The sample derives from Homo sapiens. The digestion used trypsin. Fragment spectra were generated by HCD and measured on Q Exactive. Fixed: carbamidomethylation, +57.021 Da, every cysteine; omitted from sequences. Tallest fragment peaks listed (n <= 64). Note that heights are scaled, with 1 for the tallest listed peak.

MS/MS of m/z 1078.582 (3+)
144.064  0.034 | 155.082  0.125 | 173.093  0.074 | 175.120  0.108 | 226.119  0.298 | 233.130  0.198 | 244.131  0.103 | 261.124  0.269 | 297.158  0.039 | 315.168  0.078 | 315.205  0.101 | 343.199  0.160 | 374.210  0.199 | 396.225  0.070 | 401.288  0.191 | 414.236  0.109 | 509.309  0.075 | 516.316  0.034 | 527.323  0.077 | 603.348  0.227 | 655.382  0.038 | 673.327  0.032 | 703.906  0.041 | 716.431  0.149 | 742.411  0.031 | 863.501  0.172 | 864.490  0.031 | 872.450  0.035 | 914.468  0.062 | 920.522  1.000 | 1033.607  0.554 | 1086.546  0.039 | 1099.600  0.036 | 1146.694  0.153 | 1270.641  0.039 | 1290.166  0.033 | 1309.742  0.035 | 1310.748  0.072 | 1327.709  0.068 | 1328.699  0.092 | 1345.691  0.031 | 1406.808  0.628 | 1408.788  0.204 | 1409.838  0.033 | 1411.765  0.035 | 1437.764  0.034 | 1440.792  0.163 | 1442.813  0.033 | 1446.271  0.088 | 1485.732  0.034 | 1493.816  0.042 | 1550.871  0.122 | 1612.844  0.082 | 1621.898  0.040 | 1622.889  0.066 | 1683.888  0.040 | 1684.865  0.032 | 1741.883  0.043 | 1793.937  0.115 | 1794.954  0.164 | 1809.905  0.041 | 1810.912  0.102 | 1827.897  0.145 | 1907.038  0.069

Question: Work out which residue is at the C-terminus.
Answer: Arginine (R).

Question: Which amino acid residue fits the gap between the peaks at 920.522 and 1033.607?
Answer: A residue mass of 113.084, that of leucine or isoleucine (L/I), matches the observed gap of 113.085.

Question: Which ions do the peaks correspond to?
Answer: [(175.12, "y1 +R"), (401.29, "y3 +LI"), (516.32, "y4 +D"), (603.35, "y5 +S"), (716.43, "y6 +I"), (863.50, "y7 +F"), (920.52, "y8 +G"), (1033.61, "y9 +I"), (1146.69, "y10 +L"), (1309.74, "y11 +Y"), (1406.81, "y12 +P"), (703.91, "y12++"), (1550.87, "y14 +GS"), (1621.90, "y15 +A"), (1793.94, "y17 +GD"), (1907.04, "y18 +L"), (1290.17, "y24++"), (1446.27, "y27++ +ALQ"), (173.09, "b2 +AT"), (244.13, "b3 +A"), (343.20, "b4 +V"), (414.24, "b5 +A"), (527.32, "b6 +L"), (655.38, "b7 +Q"), (742.41, "b8 +S"), (1327.71, "b13"), (1440.79, "b14 +L"), (1612.84, "b16 +GD"), (1683.89, "b17 +A"), (914.47, "b19++ +GS"), (1345.69, "y25-NH3++"), (1437.76, "y27-NH3++"), (155.08, "b2-H2O"), (226.12, "b3-H2O"), (396.23, "b5-H2O"), (509.31, "b6-H2O"), (872.45, "b9-NH3"), (1809.91, "b19-H2O"), (1810.91, "b19-NH3"), (315.21, "a4"), (233.13, "PY-CO internal"), (261.12, "PY internal"), (374.21, "PYL internal"), (1622.89, "y15 M+1"), (1794.95, "y17 M+1")]

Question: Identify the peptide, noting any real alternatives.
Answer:
#1 ATAVALQSFTSHLLGDAGSPYLIGFISDLIR	0.99

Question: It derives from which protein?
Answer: Sphingosine-1-phosphate transporter SPNS2 (SPNS2, Q8IVW8), residues 457 to 487.

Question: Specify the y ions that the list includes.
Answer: y1, y3, y4, y5, y6, y7, y8, y9, y10, y11, y12, y14, y15, y17, y18, y24 and y27.

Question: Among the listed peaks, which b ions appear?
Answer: b2, b3, b4, b5, b6, b7, b8, b13, b14, b16, b17 and b19.

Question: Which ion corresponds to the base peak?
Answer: For m/z 920.522, the assignment is y8: the last 8 residues (GFISDLIR), charge 1+.